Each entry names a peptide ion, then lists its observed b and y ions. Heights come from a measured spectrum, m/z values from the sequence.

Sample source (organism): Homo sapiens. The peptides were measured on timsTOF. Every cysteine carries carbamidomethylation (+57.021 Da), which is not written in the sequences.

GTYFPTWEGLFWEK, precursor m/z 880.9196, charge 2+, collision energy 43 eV
276.155,"434" y2; 322.140,"999" b3; 462.235,"594" y3; 469.208,"645" b4; 566.261,"257" b5;
609.303,"434" y4; 667.309,"331" b6; 722.387,"342" y5; 779.409,"948" y6; 853.388,"234" b7;
908.451,"268" y7; 982.430,"137" b8; 1094.531,"320" y8; 1195.578,"422" y9; 1292.631,"508" y10;
1299.604,"240" b11; 1439.699,"337" y11

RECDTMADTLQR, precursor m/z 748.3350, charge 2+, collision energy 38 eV
517.309,"999" y4; 632.336,"765" y5; 935.461,"843" y8; 979.361,"843" b8; 1193.493,"260" b10

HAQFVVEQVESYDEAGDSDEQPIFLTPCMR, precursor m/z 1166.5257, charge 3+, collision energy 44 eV
484.230,"228" b4; 563.243,"938" y4; 567.794,"964" y9²⁺; 583.299,"798" b5; 584.293,"500" b10²⁺;
631.823,"412" y10²⁺; 664.291,"683" y5; 682.367,"605" b6; 777.375,"263" y6; 811.410,"859" b7;
854.887,"473" y14²⁺; 883.398,"745" y15²⁺; 924.443,"614" y7; 939.468,"184" b8; 1038.537,"421" b9;
1040.951,"184" y18²⁺; 1134.580,"526" y9; 1165.999,"447" y20²⁺; 1167.579,"350" b10; 1182.499,"999" b21²⁺;
1231.025,"657" b22²⁺; 1287.567,"377" b23²⁺; 1417.643,"228" b25²⁺; 1417.675,"350" b12

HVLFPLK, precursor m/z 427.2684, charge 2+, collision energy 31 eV
237.135,"51" b2; 260.197,"544" y2; 350.219,"600" b3; 357.250,"455" y3; 497.287,"999" b4;
504.318,"427" y4; 716.471,"196" y6

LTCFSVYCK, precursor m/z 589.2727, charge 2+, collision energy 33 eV
307.143,"229" y2; 375.170,"205" b3; 470.207,"405" y3; 569.275,"345" y4; 609.270,"317" b5;
656.307,"999" y5; 803.376,"433" y6; 963.406,"193" y7; 1064.454,"518" y8

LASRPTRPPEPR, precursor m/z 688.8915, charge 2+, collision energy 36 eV
428.262,"280" b4; 595.320,"220" y5; 626.362,"60" b6; 751.421,"999" y6; 782.463,"606" b7;
1105.611,"400" b10

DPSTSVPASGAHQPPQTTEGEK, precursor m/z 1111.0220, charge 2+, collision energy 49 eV
488.199,"330" b5; 587.267,"886" b6; 664.315,"463" y6; 970.448,"330" b11; 986.479,"999" y9;
1107.506,"319" b12